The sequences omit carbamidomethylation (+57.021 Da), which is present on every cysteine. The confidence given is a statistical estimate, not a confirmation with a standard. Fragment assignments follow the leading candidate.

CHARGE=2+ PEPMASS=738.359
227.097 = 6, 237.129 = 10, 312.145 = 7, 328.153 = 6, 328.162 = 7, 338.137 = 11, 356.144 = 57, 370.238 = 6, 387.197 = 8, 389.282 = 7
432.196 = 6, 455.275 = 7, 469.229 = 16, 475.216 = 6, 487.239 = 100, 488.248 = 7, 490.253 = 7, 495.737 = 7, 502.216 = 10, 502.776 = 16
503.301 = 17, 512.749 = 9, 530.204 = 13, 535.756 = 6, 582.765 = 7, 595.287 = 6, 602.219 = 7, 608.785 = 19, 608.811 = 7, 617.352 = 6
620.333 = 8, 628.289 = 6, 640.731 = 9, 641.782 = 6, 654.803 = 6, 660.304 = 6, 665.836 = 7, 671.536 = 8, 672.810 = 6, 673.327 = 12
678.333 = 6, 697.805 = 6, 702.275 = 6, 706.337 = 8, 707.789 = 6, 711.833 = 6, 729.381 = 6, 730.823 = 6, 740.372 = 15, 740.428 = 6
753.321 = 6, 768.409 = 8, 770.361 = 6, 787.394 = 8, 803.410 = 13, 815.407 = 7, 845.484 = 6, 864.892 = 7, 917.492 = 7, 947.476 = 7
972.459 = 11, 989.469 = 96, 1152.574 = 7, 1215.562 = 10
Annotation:
487.239 → y(4)+
989.469 → b(9)+
356.144 → internal EPE
503.301 → b(4)+
469.229 → y(4)-H2O+
803.410 → b(7)+
972.459 → b(9)-NH3+
338.137 → internal EPE-H2O
1215.562 → b(11)+
672.810 → b(12)++
617.352 → b(5)+
Interpretation: KLNFNGEGEPEEL - firm
Modified residues: none
Bond coverage: 6 of 12
Organism: Homo sapiens
Residues whose order the peaks leave open: K1-F4, G6-E7, G8-E9, P10-E11

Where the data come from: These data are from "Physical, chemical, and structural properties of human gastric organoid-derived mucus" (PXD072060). Species in the dataset: Homo sapiens and Sus scrofa domesticus. Proteolytic enzyme: trypsin. The spectra were recorded on Bruker Daltonics timsTOF series.